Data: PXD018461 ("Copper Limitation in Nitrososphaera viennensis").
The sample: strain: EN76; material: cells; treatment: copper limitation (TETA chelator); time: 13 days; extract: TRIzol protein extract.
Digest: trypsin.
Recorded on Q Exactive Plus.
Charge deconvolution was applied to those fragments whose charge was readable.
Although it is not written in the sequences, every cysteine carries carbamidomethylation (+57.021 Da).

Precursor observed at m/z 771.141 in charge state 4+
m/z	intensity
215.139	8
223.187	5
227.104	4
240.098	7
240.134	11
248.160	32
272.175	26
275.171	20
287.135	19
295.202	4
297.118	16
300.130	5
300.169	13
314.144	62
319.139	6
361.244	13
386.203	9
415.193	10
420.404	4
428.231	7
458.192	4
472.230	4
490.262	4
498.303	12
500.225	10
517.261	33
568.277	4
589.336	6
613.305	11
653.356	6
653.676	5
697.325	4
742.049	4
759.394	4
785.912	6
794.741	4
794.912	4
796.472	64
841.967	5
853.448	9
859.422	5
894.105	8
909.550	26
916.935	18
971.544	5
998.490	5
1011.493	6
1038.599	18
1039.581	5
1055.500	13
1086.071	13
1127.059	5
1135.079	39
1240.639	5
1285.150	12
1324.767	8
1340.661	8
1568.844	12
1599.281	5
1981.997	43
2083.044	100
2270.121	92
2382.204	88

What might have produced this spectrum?
VTGQQWLWTFEHEDGTKEIGQLHLTK (very high)

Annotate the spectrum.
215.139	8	int. LT
223.187	5	?
227.104	4	?
240.098	7	?
240.134	11	b3-H2O+
248.160	32	y2+
272.175	26	int. WL-CO
275.171	20	?
287.135	19	int. TGQ
295.202	4	?
297.118	16	?
300.130	5	?
300.169	13	int. WL
314.144	62	int. GQQ
319.139	6	?
361.244	13	y3+
386.203	9	b4+
415.193	10	int. TGQQ
420.404	4	?
428.231	7	int. QWL
458.192	4	?
472.230	4	?
490.262	4	?
498.303	12	y4+
500.225	10	int. GQQW
517.261	33	?
568.277	4	?
589.336	6	?
613.305	11	?
653.356	6	?
653.676	5	?
697.325	4	?
742.049	4	?
759.394	4	?
785.912	6	?
794.741	4	y20+++
794.912	4	?
796.472	64	y7+
841.967	5	?
853.448	9	y15++
859.422	5	?
894.105	8	?
909.550	26	y8+
916.935	18	?
971.544	5	?
998.490	5	?
1011.493	6	?
1038.599	18	y9+
1039.581	5	?
1055.500	13	?
1086.071	13	?
1127.059	5	?
1135.079	39	?
1240.639	5	?
1285.150	12	?
1324.767	8	y12+
1340.661	8	?
1568.844	12	y14+
1599.281	5	?
1981.997	43	y17+
2083.044	100	y18+
2270.121	92	?
2382.204	88	y20+

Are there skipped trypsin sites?
Total missed: 1 (after K17).

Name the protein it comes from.
Putative heme-copper oxidase subunit II (coxB, A0A060HPG5), residues 44 to 69.

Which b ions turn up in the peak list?
b4.

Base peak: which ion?
What appears at m/z 2083.044 is y18+, namely the last 18 residues (TFEHEDGTKEIGQLHLTK), charge 1+.